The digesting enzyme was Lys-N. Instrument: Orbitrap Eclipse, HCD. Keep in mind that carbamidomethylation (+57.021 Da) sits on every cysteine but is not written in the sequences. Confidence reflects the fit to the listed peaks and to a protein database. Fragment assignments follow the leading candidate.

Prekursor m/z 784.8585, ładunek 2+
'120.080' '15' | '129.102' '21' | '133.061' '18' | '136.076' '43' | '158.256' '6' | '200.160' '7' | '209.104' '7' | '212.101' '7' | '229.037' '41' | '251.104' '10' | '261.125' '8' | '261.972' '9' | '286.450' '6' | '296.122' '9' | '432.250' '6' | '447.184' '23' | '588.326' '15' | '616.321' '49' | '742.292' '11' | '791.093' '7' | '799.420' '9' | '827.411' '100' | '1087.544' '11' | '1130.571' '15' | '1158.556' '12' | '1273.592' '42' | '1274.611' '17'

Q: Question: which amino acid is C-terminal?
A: Asparagine [N].

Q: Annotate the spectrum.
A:
- 133.061: y1 +N
- 296.122: y2 +Y
- 742.292: y6
- 616.321: b5
- 827.411: b7 +PN
- 1087.544: b9 +PY
- 1158.556: b10 +A
- 1273.592: b11 +D
- 588.326: a5
- 799.420: a7
- 1130.571: a10
- 212.101: int PN
- 261.125: int PY
- 447.184: int PYAD
- 120.080: immonium F
- 136.076: immonium Y

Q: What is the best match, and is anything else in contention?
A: [+42.0106]-AQRAFPNPYADYN
Probability correct: 99%

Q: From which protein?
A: Glutathione S-transferase LANCL1 (LANCL1, O43813), residues 2 to 14.

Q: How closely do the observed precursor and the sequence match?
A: The theoretical value, m/z 784.8601, yields a relative error of -2.0 ppm.

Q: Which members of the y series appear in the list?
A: y1, y2 and y6.

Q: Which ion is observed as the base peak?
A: The ion at m/z 827.411 is b7, corresponding to the first 7 residues (AQRAFPN), charge 1+.